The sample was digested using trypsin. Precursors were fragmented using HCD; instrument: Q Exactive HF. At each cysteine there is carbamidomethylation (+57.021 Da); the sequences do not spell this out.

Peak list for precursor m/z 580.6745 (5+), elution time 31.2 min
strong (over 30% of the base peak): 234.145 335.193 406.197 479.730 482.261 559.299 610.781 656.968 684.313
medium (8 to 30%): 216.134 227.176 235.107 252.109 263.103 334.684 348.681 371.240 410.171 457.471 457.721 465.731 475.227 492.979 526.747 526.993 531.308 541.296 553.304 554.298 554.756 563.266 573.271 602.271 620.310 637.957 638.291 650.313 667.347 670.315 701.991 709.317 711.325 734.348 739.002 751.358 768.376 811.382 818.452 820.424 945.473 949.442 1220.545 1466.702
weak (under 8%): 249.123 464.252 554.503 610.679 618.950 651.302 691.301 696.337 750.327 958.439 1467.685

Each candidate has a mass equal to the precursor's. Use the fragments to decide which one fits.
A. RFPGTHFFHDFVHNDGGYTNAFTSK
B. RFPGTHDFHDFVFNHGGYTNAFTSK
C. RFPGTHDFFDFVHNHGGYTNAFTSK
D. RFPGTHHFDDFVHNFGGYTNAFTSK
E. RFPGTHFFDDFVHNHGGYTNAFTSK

Candidate C, RFPGTHDFFDFVHNHGGYTNAFTSK. Matched b and y ions: 12 for A, 18 for B, 21 for C, 13 for D and 17 for E.

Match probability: 99%
Ions assigned:
mz,ion
216.134,y2-H2O
234.145,y2
235.107,int DF-CO
249.123,int FT
252.109,int HN
263.103,int DF
335.193,y3
348.681,b6(2+)
406.197,b7(2+)
410.171,int DFF
457.721,y8-NH3(2+)
464.252,y4-H2O
479.730,b8(2+)
482.261,y4
531.308,a5
541.296,b5-H2O
553.304,y5
559.299,b5
573.271,b14(3+)
602.271,b10-NH3(2+)
610.781,b10(2+)
618.950,b15(3+)
637.957,b16(3+)
638.291,b16(3+) 13C
650.313,y6-NH3
656.968,b17(3+)
667.347,y6
684.313,b11(2+)
711.325,b18(3+)
751.358,y7-NH3
768.376,y7
811.382,b7
958.439,b8
1220.545,b10
1466.702,b12